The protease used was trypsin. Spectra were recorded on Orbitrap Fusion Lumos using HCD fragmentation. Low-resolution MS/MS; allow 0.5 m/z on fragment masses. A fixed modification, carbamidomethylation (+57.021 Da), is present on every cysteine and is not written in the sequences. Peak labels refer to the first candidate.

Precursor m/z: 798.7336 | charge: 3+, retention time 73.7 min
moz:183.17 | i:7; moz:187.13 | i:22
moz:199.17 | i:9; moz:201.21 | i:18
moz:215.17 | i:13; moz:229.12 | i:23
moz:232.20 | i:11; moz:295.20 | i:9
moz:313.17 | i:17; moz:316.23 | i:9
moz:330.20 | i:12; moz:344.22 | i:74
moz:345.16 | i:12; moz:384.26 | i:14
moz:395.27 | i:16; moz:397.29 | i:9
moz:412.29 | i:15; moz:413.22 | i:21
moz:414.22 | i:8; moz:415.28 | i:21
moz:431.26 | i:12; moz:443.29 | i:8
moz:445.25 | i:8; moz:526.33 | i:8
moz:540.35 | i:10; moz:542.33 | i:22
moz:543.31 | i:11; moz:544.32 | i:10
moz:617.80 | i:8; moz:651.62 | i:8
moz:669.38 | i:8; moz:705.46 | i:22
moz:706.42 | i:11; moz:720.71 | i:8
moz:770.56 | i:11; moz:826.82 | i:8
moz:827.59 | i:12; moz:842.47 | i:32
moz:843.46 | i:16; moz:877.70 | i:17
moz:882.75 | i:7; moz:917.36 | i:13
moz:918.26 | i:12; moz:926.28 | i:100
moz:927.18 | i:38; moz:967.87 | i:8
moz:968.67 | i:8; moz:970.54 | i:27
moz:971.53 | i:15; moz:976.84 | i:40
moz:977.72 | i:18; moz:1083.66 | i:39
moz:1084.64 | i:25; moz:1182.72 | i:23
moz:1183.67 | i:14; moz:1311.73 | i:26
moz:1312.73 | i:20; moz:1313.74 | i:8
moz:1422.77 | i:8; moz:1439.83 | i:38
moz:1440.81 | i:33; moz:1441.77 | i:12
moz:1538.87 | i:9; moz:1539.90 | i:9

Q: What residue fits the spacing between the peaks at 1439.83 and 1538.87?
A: It works out to 99.04, which fits valine (V) (residue mass 99.07).

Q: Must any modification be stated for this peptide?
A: No reportable modification.

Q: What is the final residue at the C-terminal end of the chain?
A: Arginine, written R.

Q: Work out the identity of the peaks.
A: 232.20 [y2+ +GR] | 395.27 [y3+ +Y] | 542.33 [y4+ +F] | 705.46 [y5+ +Y] | 842.47 [y6+ +H] | 970.54 [y7+ +Q] | 1182.72 [y9+ +VL] | 1439.83 [y11+ +QE] | 720.71 [y11++] | 1538.87 [y12+ +V] | 826.82 [y13++ +N] | 877.70 [y14++ +T] | 926.28 [y15++ +P] | 617.80 [y15+++] | 976.84 [y16++ +T] | 651.62 [y16+++] | 229.12 [b2+ +ID] | 344.22 [b3+ +D] | 443.29 [b4+ +V] | 215.17 [y2-NH3+] | 1422.77 [y11-NH3+] | 526.33 [b5-H2O+] | 201.21 [a2+] | 316.23 [a3+] | 415.28 [a4+] | 1083.66 [y8+ or b10+] | 1311.73 [y10+ or b12+] | 706.42 [y5+ isotope] | 843.46 [y6+ isotope] | 971.53 [y7+ isotope] | 1183.67 [y9+ isotope] | 1440.81 [y11+ isotope] | 1539.90 [y12+ isotope]

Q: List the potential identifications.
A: IDDVTPTNVQEVLQHYFYGR
Match confidence: 0.99

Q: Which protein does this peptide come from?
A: Mitochondrial processing peptidase, beta subunit, putative (Tb05.28F8.230, Q57W51), residues 442 to 461.

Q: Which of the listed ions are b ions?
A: b2, b3 and b4.